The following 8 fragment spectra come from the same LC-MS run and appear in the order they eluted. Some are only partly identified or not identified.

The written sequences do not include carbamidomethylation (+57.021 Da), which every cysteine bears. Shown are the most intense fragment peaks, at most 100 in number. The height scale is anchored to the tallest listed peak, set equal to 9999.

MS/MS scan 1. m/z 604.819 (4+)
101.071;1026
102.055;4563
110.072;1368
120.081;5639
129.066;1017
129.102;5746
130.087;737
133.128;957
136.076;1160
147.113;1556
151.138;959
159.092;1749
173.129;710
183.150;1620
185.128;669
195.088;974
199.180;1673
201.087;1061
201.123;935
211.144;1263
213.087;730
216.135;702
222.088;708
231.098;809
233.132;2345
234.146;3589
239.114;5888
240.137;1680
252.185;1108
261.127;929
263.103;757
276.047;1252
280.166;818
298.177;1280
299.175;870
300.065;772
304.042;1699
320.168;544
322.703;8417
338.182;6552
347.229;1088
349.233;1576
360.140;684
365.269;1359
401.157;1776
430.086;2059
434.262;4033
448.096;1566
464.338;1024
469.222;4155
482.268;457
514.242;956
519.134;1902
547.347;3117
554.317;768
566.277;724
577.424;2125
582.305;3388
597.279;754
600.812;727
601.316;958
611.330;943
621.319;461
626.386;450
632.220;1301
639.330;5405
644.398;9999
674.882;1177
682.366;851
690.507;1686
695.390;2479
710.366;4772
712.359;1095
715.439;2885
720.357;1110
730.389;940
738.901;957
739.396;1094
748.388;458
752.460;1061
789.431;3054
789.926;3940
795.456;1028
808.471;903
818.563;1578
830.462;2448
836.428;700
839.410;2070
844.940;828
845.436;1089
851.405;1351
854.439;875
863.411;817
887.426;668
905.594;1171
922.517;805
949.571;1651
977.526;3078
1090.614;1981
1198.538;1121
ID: THVMLGAETEEKLFDAPLSISK [near certain]
Backbone bonds with an ion: 19 of 21
Order not fixed by the main ion series: T1-H2
Peak assignments: 644.40 [y6]; 322.70 [y6 2+]; 338.18 [b3]; 239.11 [b2]; 129.10 [y1-H2O]; 120.08 [F immonium]; 639.33 [b6]; 710.37 [b7]; 102.06 [E immonium]; 469.22 [b4]; 434.26 [y4]; 789.93 [y14 2+ M+1]; 234.15 [y2]; 582.31 [b5]; 547.35 [y5]; 977.53 [y9]; 789.43 [y14 2+]; 715.44 [y7]; 830.46 [y8]; 839.41 [b8]; 1090.61 [y10]; 183.15 [internal PL-CO]; 147.11 [y1]; 110.07 [H immonium]; 851.41 [b15 2+]; 298.18 [internal PLS]; 211.14 [internal PL]; 1198.54 [b11]; 720.36 [b13 2+]; 739.40 [y13 2+ M+1]; 845.44 [y15-NH3 2+]; 347.23 [y3]; 201.09 [internal AE]; 101.07 [internal GA-CO]; 129.07 [internal GA]; 738.90 [y13 2+]; 611.33 [a6]; 730.39 [y13-NH3 2+]; 201.12 [internal LS]; 682.37 [a7]; 844.94 [y15-H2O 2+]; 280.17 [internal PLS-H2O]; 231.10 [internal ET]; 263.10 [internal FD]; 130.09 [y1-NH3]; 213.09 [internal ET-H2O]; 173.13 [internal LS-CO]; 216.14 [y2-H2O]; 360.14 [internal ETE]; 320.17 [b6 2+]; 621.32 [b6-H2O]; 626.39 [y6-H2O]

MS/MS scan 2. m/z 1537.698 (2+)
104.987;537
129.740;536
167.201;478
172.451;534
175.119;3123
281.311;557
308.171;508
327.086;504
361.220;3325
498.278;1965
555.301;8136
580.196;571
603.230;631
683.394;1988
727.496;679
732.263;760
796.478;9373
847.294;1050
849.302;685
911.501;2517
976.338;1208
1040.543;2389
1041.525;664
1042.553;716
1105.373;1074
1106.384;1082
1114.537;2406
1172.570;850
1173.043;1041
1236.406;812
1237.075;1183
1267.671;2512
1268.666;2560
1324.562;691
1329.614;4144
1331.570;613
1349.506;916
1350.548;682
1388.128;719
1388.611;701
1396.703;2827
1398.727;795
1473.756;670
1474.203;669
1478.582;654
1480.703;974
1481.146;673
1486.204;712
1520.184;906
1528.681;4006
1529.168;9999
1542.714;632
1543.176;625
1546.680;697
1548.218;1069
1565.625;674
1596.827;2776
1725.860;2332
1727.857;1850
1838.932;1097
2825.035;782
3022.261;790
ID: ATEDGEEDEEMIESIENLEDLKGHSVR [near certain]
Backbone bonds with an ion: 19 of 26
From protein: DNA replication licensing factor MCM2 (MCM2, P49736)
Protein's organism: Homo sapiens
Order not fixed by the main ion series: A1-D4, G5-E6, S14-I15, N17-L18, S25-V26
Peak assignments: 1529.17 [precursor-NH3 2+]; 796.48 [y7]; 555.30 [y5]; 1329.61 [y23 2+]; 1528.68 [precursor-H2O 2+]; 361.22 [y3]; 175.12 [y1]; 1396.70 [y12]; 1596.83 [y14]; 1268.67 [y11 M+1]; 911.50 [y8]; 1267.67 [y11]; 1114.54 [y19 2+]; 1040.54 [y9]; 1725.86 [y15]; 683.39 [y6]; 498.28 [y4]; 976.34 [b9]; 1838.93 [y16]; 1106.38 [b10 M+1]; 1105.37 [b10]; 847.29 [b8]; 1349.51 [b12]; 1236.41 [b11]; 732.26 [b7]; 1041.53 [y18-NH3 2+]; 603.23 [b6]

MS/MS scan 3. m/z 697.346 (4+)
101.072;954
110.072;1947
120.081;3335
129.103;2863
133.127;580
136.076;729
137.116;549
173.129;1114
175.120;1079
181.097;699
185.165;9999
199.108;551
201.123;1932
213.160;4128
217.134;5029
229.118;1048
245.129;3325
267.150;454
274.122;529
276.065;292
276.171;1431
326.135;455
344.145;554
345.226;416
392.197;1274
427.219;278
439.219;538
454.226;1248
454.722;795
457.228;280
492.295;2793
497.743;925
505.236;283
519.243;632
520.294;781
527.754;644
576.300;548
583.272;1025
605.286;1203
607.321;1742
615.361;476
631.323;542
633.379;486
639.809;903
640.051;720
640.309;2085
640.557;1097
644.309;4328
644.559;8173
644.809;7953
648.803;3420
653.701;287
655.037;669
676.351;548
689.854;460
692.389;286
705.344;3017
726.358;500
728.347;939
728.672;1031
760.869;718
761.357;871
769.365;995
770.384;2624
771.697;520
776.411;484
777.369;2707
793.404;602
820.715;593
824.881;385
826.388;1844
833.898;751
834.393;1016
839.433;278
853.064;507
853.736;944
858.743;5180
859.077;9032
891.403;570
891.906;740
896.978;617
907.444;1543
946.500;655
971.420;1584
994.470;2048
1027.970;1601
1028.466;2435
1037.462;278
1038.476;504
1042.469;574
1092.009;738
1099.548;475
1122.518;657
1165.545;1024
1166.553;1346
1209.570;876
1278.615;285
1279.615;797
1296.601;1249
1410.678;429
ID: IVPFFKLCDEQLSSQSHYDFGLR [near certain]
Backbone bonds with an ion: 19 of 22
From protein: Cytoplasmic dynein 1 heavy chain 1 (DYNC1H1, Q14204)
Protein's organism: Homo sapiens
Order not fixed by the main ion series: I1-V2, S14-Q15, G21-L22
Peak assignments: 185.17 [a2]; 859.08 [y21 3+ M+1]; 644.56 [y21 4+ M+1]; 644.81 [y21 4+ M+2]; 858.74 [y21 3+]; 217.13 [internal PF-CO]; 644.31 [y21 4+]; 213.16 [b2]; 648.80 [y11 2+]; 120.08 [F immonium]; 245.13 [internal PF]; 705.34 [y12 2+]; 492.30 [y4]; 777.37 [y19 3+]; 770.38 [y6]; 1028.47 [y17 2+ M+1]; 994.47 [y8]; 110.07 [H immonium]; 201.12 [internal LS]; 826.39 [y20 3+]; 607.32 [y5]; 1027.97 [y17 2+]; 971.42 [y16 2+]; 907.44 [y7]; 276.17 [internal FK]; 392.20 [internal PFF]; 1296.60 [y11]; 454.23 [y7 2+]; 605.29 [y10 2+]; 173.13 [internal LS-CO]; 175.12 [y1]; 1165.55 [y19 2+]; 834.39 [y14 2+ M+1]; 769.37 [y13 2+]; 101.07 [Q immonium]; 728.35 [y18 3+]; 497.74 [y8 2+]; 1209.57 [y10]; 520.29 [internal PFFK]; 833.90 [y14 2+]; 891.91 [y15 2+ M+1]; 1092.01 [y18 2+]; 136.08 [Y immonium]; 760.87 [y13-NH3 2+]; 793.40 [internal PFFKLC]; 891.40 [y15 2+]; 274.12 [internal LC]; 633.38 [internal PFFKL]; 345.23 [y3]; 824.88 [y14-H2O 2+]; 276.07 [internal CD]; 1278.62 [y21-H2O 2+]

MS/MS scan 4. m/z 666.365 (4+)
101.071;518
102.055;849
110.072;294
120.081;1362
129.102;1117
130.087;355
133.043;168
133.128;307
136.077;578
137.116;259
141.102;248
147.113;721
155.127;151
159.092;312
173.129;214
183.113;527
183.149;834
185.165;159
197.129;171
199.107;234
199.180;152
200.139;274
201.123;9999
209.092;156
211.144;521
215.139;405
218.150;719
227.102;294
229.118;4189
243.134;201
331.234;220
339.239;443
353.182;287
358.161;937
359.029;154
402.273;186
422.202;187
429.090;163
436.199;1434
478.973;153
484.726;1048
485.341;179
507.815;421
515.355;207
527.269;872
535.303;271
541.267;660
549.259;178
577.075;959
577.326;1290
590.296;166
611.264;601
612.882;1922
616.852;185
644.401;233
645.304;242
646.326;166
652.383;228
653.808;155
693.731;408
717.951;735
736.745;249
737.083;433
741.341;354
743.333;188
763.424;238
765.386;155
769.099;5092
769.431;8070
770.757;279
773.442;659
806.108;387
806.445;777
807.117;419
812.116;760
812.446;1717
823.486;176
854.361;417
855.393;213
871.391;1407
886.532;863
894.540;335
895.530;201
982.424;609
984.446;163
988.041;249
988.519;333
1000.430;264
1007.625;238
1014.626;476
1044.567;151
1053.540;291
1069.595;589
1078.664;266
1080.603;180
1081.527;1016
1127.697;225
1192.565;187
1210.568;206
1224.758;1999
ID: DLEPESDRSAQPLPLKIEELALAK [near certain]
Backbone bonds with an ion: 16 of 23
From protein: Apoptotic chromatin condensation inducer in the nucleus (ACIN1, Q9UKV3)
Protein's organism: Homo sapiens
Order not fixed by the main ion series: D1-L2, S6-Q11, P12-L13
Peak assignments: 201.12 [a2]; 769.43 [y21 3+ M+1]; 769.10 [y21 3+]; 229.12 [b2]; 1224.76 [y11]; 612.88 [y11 2+]; 812.45 [y22 3+ M+1]; 577.33 [y21 4+ M+1]; 129.10 [y1-H2O]; 577.08 [y21 4+]; 358.16 [b3]; 886.53 [y8]; 102.06 [E immonium]; 183.15 [internal PL-CO]; 812.12 [y22 3+]; 717.95 [y13 2+]; 147.11 [y1]; 218.15 [y2]; 773.44 [y7]; 211.14 [internal PL]; 101.07 [Q immonium]; 1014.63 [y9]; 339.24 [internal PLK]; 737.08 [y20 3+ M+1]; 507.82 [y9 2+]; 693.73 [y19 3+]; 215.14 [internal LE-CO]; 130.09 [y1-NH3]; 227.10 [internal EP]; 200.14 [y2-H2O]; 736.75 [y20 3+]; 199.11 [internal EP-CO]; 644.40 [y6]; 1127.70 [y10]; 331.23 [y3]; 515.36 [y5]; 243.13 [internal LE]; 402.27 [y4]; 209.09 [internal EP-H2O]; 478.97 [y13 3+]

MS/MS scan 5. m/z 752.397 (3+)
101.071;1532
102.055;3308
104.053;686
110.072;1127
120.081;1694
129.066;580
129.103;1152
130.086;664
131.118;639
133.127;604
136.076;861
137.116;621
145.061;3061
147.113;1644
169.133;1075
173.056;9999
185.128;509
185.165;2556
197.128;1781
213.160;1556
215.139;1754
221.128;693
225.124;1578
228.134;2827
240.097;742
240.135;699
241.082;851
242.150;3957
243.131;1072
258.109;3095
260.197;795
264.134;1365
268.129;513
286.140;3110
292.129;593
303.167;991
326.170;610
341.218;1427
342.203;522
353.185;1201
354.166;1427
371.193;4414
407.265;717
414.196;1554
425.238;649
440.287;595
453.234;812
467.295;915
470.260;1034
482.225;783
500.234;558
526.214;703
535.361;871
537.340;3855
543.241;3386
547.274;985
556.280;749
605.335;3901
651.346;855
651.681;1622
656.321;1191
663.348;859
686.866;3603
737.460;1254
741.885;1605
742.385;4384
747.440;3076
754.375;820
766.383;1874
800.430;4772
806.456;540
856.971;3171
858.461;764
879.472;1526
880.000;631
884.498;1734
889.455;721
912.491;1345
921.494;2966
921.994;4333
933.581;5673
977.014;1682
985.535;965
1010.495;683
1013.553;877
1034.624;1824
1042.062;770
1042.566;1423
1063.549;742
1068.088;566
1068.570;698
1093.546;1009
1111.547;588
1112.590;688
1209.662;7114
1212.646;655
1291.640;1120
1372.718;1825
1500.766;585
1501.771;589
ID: (+43.01)-ELQELVQYPVEHPDKFLK [near certain]
Backbone bonds with an ion: 13 of 17
From protein: Transitional endoplasmic reticulum ATPase (VCP, P55072)
Protein's organism: Homo sapiens
Order not fixed by the main ion series: V6-Q7, P9-E11, P13-D14
Peak assignments: 173.06 [b1]; 1209.66 [y10]; 800.43 [y13 2+]; 371.19 [internal LQE]; 742.39 [y12-NH3 2+]; 921.99 [y15 2+ M+1]; 242.15 [internal LQ]; 605.34 [y10 2+]; 686.87 [y11 2+]; 543.24 [b4]; 102.06 [E immonium]; 856.97 [y14 2+]; 286.14 [b2]; 258.11 [internal QE]; 747.44 [y6]; 145.06 [a1]; 921.49 [y15 2+]; 228.13 [internal VQ]; 185.17 [internal LV-CO]; 1372.72 [y11]; 197.13 [internal PV]; 215.14 [internal EL-CO]; 884.50 [y7]; 120.08 [F immonium]; 977.01 [y16-NH3 2+]; 147.11 [y1]; 741.89 [y12-H2O 2+]; 225.12 [internal EL-H2O]; 213.16 [internal LV]; 414.20 [b3]; 101.07 [Q immonium]; 341.22 [internal LVQ]; 1042.57 [y17 2+ M+1]; 264.13 [internal QY-CO]; 912.49 [y15-H2O 2+]; 353.19 [internal LQE-H2O]; 656.32 [b5]; 129.10 [y1-H2O]; 110.07 [H immonium]; 169.13 [internal PV-CO]; 243.13 [internal EL]; 470.26 [internal QELV]; 535.36 [y4]; 136.08 [Y immonium]; 260.20 [y2]; 1042.06 [y17 2+]; 240.10 [internal QE-H2O]; 407.27 [y3]; 526.21 [b4-NH3]; 130.09 [y1-NH3]; 326.17 [internal PVE]; 292.13 [internal QY]; 342.20 [internal ELV]; 268.13 [b2-H2O]

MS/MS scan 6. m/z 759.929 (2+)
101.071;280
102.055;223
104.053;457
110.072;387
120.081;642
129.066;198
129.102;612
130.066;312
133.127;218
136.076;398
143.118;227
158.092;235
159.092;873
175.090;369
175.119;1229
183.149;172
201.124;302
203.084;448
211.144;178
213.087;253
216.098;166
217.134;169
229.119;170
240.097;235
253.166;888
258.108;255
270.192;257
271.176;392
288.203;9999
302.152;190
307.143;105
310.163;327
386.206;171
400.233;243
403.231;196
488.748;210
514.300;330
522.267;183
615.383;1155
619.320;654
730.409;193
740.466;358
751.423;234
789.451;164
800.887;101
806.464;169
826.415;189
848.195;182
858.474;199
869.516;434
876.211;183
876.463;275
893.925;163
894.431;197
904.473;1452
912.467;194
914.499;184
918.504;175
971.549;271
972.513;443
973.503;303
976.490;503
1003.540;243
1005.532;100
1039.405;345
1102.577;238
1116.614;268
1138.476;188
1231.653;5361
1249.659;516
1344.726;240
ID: IRFMLQDVLDLR [likely]; alternatively IRFMLQDVIDLR [long shot]
The sequence fits with Ile and with Leu.
Peak assignments, taking the likeliest candidate: 288.20 [y2]; 1231.65 [b10]; 904.47 [b7]; 175.12 [y1]; 615.38 [y5]; 253.17 [b2-NH3]; 120.08 [F immonium]; 1249.66 [y10]; 104.05 [M immonium]; 271.18 [y2-NH3]; 201.12 [internal LD-CO]; 101.07 [Q immonium]; 971.55 [y8]; 1116.61 [b9]; 270.19 [b2]; 400.23 [b3-NH3]; 1003.54 [b8]; 1344.73 [b11]; 158.09 [y1-NH3]; 751.42 [precursor-NH3 2+]; 858.47 [y7]; 403.23 [y3]; 730.41 [y6]; 386.21 [y3-NH3]; 229.12 [internal LD]; 789.45 [b6]

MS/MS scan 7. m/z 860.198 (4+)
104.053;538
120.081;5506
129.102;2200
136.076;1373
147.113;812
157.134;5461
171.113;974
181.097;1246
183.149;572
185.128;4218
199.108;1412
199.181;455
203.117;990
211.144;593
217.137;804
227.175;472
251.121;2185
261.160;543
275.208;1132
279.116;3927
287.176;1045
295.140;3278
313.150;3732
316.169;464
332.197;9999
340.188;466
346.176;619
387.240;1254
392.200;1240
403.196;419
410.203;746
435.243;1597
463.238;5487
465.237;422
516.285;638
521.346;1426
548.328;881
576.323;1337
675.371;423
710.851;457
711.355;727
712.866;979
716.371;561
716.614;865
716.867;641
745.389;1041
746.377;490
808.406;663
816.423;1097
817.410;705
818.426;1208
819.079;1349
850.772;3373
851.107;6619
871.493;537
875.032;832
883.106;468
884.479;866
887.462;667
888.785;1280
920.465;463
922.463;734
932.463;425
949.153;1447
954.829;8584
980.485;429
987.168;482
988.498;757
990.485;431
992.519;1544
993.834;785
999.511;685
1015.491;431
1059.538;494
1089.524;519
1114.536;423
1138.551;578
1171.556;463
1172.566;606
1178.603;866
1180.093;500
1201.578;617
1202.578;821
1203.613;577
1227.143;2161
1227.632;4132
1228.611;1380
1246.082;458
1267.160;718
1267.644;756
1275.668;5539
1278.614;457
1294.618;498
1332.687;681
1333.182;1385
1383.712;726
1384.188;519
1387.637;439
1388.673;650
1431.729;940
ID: AIFMIPTNPPPTFRKPELWSDDFTDFVKK [near certain]
Backbone bonds with an ion: 17 of 28
From protein: Serine/threonine-protein kinase 3 (STK3, Q13188)
Protein's organism: Homo sapiens
Order not fixed by the main ion series: A1-I2, P11-L18, F23-D25, F26-V27
Peak assignments: 332.20 [b3]; 954.83 [y24 3+]; 851.11 [y21 3+ M+1]; 1275.67 [y21 2+]; 120.08 [F immonium]; 463.24 [b4]; 157.13 [a2]; 185.13 [b2]; 279.12 [internal FM]; 313.15 [internal PTN]; 850.77 [y21 3+]; 295.14 [internal PTN-H2O]; 129.10 [y1-H2O]; 251.12 [internal FM-CO]; 1227.14 [y20 2+]; 435.24 [a4]; 992.52 [y25 3+]; 521.35 [y4]; 199.11 [internal PT]; 1333.18 [y22 2+ M+1]; 576.32 [b5]; 888.79 [y22 3+]; 181.10 [internal PT-H2O]; 392.20 [internal IFM]; 818.43 [y20 3+]; 275.21 [y2]; 171.11 [internal PT-CO]; 1431.73 [y24 2+]; 548.33 [a5]; 1178.60 [y19 2+]; 884.48 [y7]; 1202.58 [y10 M+1]; 147.11 [y1]; 410.20 [internal PTNP]; 922.46 [y23 3+]; 1267.16 [y21-NH3 2+]; 999.51 [y8]; 1332.69 [y22 2+]; 346.18 [internal PTF]; 1201.58 [y10]; 211.14 [internal IP]; 183.15 [internal IP-CO]; 261.16 [internal IF]; 104.05 [M immonium]; 340.19 [internal PEL]; 1387.64 [y11]; 1114.54 [y9]

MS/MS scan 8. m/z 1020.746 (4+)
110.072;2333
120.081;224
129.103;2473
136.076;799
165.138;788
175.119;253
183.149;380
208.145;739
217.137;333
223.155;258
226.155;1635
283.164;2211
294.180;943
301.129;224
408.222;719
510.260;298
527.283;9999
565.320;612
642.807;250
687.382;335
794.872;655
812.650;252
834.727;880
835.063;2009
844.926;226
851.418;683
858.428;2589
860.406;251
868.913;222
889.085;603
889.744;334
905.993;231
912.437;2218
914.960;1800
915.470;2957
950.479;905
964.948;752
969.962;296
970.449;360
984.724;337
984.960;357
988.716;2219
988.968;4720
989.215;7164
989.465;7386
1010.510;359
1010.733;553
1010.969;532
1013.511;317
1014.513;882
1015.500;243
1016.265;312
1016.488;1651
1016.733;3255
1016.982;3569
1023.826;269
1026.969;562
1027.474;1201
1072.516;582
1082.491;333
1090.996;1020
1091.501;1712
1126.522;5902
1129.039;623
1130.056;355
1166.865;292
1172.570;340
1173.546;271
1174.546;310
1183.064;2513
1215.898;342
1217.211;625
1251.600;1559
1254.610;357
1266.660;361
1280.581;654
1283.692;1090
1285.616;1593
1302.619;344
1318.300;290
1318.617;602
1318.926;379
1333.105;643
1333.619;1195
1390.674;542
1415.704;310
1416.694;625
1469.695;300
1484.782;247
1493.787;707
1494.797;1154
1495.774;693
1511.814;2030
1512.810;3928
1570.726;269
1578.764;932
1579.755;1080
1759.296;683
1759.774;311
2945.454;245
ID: KPPLFNMNAMSALYHIAQNDSPTLQSNEWTDSFRR [very likely]
Backbone bonds with an ion: 15 of 34
From protein: Serine/threonine-protein kinase TAO3 (TAOK3, Q9H2K8)
Protein's organism: Homo sapiens
Order not fixed by the main ion series: P3-A9, M10-A12, P22-D31, S32-R34
Peak assignments: 527.28 [internal PTLQS]; 989.47 [y34 4+ M+3]; 989.22 [y34 4+ M+2]; 1126.52 [y19 2+]; 988.97 [y34 4+ M+1]; 1016.98 [precursor-NH3 4+ M+2]; 1016.73 [precursor-NH3 4+ M+1]; 915.47 [b16 2+ M+1]; 858.43 [b15 2+]; 1183.06 [y20 2+]; 110.07 [H immonium]; 988.72 [y34 4+]; 912.44 [y15 2+]; 283.16 [y4 2+]; 835.06 [y21 3+ M+1]; 914.96 [b16 2+]; 1091.50 [y18 2+ M+1]; 1016.49 [precursor-NH3 4+]; 226.16 [b2]; 1285.62 [y33 3+]; 1251.60 [y21 2+]; 1027.47 [y17 2+ M+1]; 1333.62 [y22 2+ M+1]; 1579.76 [b14 M+1]; 1091.00 [y18 2+]; 1578.76 [b14]; 950.48 [b17 2+]; 1014.51 [b18 2+]; 834.73 [y21 3+]; 136.08 [Y immonium]; 208.15 [b2-H2O]; 1280.58 [y10-NH3]; 1333.11 [y22 2+]; 1416.69 [y24-NH3 2+]; 1129.04 [b20 2+]; 565.32 [y4]; 889.09 [y22 3+]; 1026.97 [y17 2+]; 1302.62 [b12]; 1172.57 [b21 2+]; 1082.49 [y18-NH3 2+]; 1013.51 [b9]; 1174.55 [y20-NH3 2+]; 1415.70 [b13]; 969.96 [y16 2+]; 175.12 [y1]; 860.41 [y14-NH3 2+]; 642.81 [b12-H2O 2+]; 120.08 [F immonium]; 868.91 [y14 2+]

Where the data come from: Species of origin: Homo sapiens. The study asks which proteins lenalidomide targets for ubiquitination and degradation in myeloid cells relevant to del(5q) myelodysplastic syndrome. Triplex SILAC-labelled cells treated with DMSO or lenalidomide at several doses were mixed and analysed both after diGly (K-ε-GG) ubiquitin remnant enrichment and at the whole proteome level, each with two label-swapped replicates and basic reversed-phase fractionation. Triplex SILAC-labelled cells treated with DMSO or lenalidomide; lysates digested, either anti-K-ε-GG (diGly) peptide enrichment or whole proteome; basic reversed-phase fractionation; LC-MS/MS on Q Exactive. Experimental condition: extract: whole proteome; method: triplex SILAC (light/medium/heavy), basic reversed-phase fractionation, Q Exactive; silac mix: light DMSO, medium lenalidomide 1 uM, heavy lenalidomide 10 uM; fraction: 09. The proteins were cleaved with trypsin. Peptides were fragmented with HCD.